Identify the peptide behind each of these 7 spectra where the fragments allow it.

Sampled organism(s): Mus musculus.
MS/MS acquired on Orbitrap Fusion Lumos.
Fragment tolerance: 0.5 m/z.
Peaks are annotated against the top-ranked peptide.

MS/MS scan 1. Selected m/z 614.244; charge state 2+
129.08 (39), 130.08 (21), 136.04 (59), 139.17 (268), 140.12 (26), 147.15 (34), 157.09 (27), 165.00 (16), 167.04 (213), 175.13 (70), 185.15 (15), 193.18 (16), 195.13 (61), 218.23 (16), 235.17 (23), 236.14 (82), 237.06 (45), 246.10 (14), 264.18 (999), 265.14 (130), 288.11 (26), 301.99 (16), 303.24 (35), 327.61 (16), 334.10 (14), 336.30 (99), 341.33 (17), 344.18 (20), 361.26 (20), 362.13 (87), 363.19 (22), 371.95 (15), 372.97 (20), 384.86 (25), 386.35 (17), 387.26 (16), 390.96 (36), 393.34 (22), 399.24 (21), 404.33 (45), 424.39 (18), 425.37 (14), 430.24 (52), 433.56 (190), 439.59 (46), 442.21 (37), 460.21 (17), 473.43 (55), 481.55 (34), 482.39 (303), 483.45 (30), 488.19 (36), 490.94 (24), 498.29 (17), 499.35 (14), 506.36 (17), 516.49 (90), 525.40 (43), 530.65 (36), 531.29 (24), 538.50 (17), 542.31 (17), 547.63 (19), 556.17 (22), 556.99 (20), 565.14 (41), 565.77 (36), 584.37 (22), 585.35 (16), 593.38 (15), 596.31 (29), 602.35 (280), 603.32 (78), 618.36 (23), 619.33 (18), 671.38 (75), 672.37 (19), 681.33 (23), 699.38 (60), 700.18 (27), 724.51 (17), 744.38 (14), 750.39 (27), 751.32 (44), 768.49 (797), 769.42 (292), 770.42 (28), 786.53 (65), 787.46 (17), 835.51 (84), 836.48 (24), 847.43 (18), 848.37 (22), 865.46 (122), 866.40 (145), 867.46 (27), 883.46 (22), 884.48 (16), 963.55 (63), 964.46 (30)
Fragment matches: y1 +R 175.13; y2 +Q 303.24; y3 +T 404.33; y5 +PT 602.35; y7 +PS[+79.9663] 866.40; y8 +P 963.55; y8++ 482.39; b3 +S[+79.9663]PP 362.13; y1-H2O 157.09; y5-H2O 584.37; y6-H3PO4 671.38; y6-H2O 751.32; y6-H3PO4++ 336.30; y7-H3PO4 768.49; y7-H2O 848.37; y8-H3PO4 865.46; b2-H3PO4 167.04; b3-H3PO4 264.18; b3-H2O 344.18; b4-H3PO4 361.26; y8-H3PO4++ or y7++ 433.56; b3 isotope 363.19; y5 isotope 603.32; y6-H3PO4 isotope 672.37; y7 isotope 867.46; y8 isotope 964.46
Interpretation: S[+79.9663]PPPS[+79.9663]PTTQR (0.99)
Matched intensity: 58%; Backbone bonds with an ion: 6 of 9; Order taken from the database: S1-P2, P4-S5, P6-T7

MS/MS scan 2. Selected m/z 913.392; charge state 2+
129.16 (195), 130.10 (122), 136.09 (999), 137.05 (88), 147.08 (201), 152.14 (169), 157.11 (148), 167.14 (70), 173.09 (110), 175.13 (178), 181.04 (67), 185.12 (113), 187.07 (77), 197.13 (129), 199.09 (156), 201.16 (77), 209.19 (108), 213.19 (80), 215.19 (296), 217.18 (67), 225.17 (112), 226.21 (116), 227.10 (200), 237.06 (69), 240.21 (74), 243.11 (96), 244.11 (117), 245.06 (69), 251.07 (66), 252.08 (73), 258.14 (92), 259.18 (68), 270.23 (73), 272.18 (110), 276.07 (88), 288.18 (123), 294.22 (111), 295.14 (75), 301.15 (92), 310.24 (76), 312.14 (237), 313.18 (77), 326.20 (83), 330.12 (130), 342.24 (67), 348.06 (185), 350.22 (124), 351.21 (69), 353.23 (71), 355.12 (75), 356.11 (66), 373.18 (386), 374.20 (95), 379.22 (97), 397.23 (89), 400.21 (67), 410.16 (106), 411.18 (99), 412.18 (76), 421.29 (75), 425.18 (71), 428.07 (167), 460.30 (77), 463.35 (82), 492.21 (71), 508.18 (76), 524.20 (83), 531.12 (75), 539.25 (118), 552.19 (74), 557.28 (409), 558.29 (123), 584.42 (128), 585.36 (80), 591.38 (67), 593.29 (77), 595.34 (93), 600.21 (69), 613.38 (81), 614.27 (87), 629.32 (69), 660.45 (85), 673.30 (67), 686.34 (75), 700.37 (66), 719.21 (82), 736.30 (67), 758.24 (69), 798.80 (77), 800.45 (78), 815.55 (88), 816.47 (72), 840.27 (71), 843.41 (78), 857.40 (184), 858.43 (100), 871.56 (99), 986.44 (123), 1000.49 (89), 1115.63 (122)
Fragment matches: y1 +K 147.08; y2 +E 276.07; y3 +P 373.18; y4 +S 460.30; y5 +P 557.28; y6 +E 686.34; y7 +N 800.45; y8 +G 857.40; y9 +E 986.44; b2 +EL 243.11; b3 +S 330.12; y1-H2O 129.16; y2-H2O 258.14; y3-H2O 355.12; y5-H2O 539.25; b2-H2O 225.17; b3-H2O 312.14; b4-H2O 425.18; b6-H3PO4 613.38; a2 215.19; y3 isotope 374.20; y5 isotope 558.29; y8 isotope 858.43
Interpretation: ELSLS[+79.9663]TEEGNEPSPEK (0.65); else ELSLST[+79.9663]EEGNEPSPEK (0.15); else ELS[+79.9663]LSTEEGNEPSPEK (0.15)
These differ only in where the modification sits.

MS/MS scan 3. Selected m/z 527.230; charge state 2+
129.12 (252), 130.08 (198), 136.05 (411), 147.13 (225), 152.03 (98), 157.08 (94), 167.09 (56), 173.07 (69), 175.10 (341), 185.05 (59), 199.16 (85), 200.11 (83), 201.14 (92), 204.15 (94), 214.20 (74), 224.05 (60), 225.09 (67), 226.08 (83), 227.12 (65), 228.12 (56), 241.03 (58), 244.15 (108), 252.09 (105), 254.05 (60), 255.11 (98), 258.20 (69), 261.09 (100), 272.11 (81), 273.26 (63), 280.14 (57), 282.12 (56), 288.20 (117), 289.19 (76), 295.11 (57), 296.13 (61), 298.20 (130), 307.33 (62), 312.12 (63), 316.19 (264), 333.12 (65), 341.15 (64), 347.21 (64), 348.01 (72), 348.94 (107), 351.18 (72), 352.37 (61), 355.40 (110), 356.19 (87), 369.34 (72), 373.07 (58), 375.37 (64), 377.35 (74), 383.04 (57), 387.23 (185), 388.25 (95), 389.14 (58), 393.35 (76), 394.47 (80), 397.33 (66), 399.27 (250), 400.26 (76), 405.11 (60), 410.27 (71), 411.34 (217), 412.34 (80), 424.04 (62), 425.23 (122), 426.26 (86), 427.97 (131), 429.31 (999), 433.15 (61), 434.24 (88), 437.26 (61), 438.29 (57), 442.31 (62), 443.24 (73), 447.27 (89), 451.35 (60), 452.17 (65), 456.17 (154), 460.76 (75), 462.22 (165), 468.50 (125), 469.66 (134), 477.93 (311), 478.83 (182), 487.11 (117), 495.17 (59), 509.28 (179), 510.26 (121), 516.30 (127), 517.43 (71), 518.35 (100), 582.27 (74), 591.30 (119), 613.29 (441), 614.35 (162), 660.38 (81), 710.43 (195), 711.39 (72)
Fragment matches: y1 +R 175.10; y8++ 462.22; b3 +ENP 341.15; y1-H2O 157.08; y3-H2O 452.17; y4-H3PO4 429.31; b2-H2O 226.08; b2 or y2-H3PO4 244.15; b5-NH3 or y4-H2O 509.28; p-H3PO4++ 477.93
Interpretation: ENPANGKS[+79.9663]R selected as M+1 (0.99)
Matched intensity: 21%; Backbone bonds with an ion: 3 of 8; Order taken from the database: N2-P3, A4-S8

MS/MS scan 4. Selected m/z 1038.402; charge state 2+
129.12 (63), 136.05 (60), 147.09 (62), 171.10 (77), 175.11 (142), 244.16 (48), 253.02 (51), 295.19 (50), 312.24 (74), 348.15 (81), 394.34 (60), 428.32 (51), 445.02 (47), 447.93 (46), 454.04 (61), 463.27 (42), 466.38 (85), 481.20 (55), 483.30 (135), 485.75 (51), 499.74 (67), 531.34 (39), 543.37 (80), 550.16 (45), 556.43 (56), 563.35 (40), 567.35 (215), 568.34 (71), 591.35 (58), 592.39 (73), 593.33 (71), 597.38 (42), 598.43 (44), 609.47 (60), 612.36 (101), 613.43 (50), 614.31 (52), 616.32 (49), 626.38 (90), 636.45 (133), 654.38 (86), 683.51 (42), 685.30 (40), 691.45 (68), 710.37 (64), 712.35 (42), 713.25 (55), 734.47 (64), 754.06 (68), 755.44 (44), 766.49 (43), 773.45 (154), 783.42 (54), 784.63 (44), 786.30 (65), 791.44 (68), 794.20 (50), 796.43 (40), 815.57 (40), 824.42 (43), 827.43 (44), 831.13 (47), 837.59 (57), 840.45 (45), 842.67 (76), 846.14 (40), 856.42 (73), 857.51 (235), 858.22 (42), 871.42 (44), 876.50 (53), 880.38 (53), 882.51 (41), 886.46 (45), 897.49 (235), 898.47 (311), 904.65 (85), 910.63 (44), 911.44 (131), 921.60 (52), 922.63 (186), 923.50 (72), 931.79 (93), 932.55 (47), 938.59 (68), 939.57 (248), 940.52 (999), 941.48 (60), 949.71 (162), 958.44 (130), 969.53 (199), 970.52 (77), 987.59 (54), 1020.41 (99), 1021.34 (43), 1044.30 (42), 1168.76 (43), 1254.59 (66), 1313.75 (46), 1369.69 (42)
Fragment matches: y1 +R 175.11; y2 +H 312.24; y5 +PSA 567.35; y7 +HS[+79.9663] 871.42; b6 626.38; b7 +S 713.25; y2-NH3 295.19; y6-H3PO4 636.45; y7-H3PO4 773.45; y9-H3PO4 969.53; b2-H2O 171.10; b8-H2O 824.42; b9-H3PO4 911.44; a5 483.30; a6 598.43; a7 685.30; y5 isotope 568.34
Interpretation: STANHDSES[+79.9663]PVHS[+79.9663]PSAHR (0.85); else STANHDS[+79.9663]ESPVHS[+79.9663]PSAHR (0.05)
These differ only in where the modification sits.
Matched intensity: 20%; Backbone bonds with an ion: 6 of 17; Order taken from the database: S1-D6, E8-V11, H12-S13, P14-A16

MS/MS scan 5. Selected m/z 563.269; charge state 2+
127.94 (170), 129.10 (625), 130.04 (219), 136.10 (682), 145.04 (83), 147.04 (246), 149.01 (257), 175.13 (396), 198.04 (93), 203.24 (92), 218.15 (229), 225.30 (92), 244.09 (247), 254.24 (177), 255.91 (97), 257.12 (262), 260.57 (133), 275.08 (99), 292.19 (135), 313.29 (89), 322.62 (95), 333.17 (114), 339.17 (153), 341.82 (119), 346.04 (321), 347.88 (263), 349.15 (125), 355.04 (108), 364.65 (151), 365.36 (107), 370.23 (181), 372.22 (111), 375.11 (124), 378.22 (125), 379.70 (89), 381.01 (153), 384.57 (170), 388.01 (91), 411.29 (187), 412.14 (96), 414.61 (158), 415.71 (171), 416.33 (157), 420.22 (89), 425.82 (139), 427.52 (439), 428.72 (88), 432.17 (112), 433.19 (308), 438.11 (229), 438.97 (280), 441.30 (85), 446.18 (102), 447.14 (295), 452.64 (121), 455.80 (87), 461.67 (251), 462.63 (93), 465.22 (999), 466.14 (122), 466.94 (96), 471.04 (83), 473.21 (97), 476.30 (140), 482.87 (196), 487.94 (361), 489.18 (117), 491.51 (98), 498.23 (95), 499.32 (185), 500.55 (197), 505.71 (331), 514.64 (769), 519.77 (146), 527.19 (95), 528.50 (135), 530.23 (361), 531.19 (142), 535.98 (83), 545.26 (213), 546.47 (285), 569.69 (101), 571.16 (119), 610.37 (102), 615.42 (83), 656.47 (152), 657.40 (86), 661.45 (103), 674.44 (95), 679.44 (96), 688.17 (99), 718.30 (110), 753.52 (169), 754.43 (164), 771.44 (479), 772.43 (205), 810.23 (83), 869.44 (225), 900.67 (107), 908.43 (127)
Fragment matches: y1 +K 147.04; y2 +A 218.15; y3 +Q 346.04; y4 +S 433.19; y5 +P 530.23; b2 +KK 257.12; b3 +D 372.22; b8 908.43; y1-H2O 129.10; y8-H3PO4 771.44; b5-H3PO4 498.23; p-H3PO4++ 514.64; y5 isotope 531.19; y8-H3PO4 isotope 772.43
Interpretation: KKDGS[+79.9663]PSQAK (0.95)
Matched intensity: 23%; Backbone bonds with an ion: 7 of 9; Order taken from the database: G4-S5

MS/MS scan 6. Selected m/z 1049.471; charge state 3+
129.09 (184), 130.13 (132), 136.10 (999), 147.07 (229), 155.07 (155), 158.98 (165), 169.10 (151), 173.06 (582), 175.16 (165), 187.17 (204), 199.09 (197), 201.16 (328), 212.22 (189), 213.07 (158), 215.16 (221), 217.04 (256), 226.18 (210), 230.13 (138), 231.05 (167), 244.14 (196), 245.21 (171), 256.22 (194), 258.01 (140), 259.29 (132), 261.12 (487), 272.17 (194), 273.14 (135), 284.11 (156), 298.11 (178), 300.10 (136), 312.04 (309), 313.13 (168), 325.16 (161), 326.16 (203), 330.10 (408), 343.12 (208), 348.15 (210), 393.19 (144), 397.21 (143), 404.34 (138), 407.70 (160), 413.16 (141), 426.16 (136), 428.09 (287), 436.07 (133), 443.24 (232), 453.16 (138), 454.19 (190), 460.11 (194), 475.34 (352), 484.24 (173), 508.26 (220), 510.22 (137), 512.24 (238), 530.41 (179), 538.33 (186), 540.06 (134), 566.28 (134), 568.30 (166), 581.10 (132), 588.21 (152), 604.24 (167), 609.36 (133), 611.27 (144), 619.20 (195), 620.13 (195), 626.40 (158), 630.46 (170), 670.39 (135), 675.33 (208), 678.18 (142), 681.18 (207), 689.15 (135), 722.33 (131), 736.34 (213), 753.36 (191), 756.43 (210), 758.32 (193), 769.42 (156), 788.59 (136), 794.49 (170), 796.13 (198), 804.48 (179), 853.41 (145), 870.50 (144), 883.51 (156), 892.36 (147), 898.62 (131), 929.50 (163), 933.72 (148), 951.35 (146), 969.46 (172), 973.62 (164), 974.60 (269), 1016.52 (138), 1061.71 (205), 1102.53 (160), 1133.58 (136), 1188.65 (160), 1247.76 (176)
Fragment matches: no ion series assigned
Interpretation: no peptide assigned

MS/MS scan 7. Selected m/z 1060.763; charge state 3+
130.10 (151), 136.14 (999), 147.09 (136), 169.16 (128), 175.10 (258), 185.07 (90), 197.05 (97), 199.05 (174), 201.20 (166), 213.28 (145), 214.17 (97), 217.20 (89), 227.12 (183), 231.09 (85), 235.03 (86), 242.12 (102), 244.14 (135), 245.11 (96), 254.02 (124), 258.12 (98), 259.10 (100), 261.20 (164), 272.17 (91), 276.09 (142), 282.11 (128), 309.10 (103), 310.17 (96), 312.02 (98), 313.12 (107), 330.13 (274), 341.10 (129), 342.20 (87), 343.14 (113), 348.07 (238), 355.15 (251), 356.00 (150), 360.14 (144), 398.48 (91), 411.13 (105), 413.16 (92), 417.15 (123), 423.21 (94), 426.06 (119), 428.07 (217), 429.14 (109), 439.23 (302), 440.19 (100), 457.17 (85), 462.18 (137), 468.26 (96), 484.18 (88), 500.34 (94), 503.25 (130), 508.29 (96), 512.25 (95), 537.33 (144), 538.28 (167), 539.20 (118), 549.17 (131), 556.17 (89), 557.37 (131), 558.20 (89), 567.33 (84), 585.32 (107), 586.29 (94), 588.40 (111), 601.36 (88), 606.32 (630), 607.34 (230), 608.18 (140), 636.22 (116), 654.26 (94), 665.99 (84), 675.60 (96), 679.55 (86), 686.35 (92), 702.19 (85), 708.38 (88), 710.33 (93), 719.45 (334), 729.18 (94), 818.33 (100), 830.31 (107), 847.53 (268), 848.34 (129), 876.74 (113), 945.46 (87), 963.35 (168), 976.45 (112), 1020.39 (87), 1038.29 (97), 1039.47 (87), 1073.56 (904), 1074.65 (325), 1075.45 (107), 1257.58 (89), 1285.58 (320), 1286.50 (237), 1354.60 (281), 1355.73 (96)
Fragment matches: y1 +R 175.10; y2 +T 276.09; y4 +SV 462.18; y5 +S 549.17; y6 +G 606.32; y7 +I 719.45; y8 +Q 847.53; y9 +E 976.45; y10 +P 1073.56; y10++ 537.33; b5 503.25; b8 +TVD 818.33; y2-H2O 258.12; y2-NH3 259.10; y12-H3PO4 1257.58; b2-H2O 227.12; b7-NH3 686.35; b26-H3PO4++ or y13-H3PO4 1354.60; imm Y 136.14; y6 isotope 607.34; y8 isotope 848.34; y10 isotope 1074.65
Interpretation: FPSGNTVDGYSSSDS[+79.9663]FPS[+79.9663]DPEQIGSSVTR (0.30); else FPSGNTVDGYSSS[+79.9663]DSFPS[+79.9663]DPEQIGSSVTR (0.20); else FPSGNTVDGYS[+79.9663]SSDSFPS[+79.9663]DPEQIGSSVTR (0.20); else FPSGNTVDGYSS[+79.9663]SDSFPS[+79.9663]DPEQIGSSVTR (0.15)
These differ only in where the modification sits.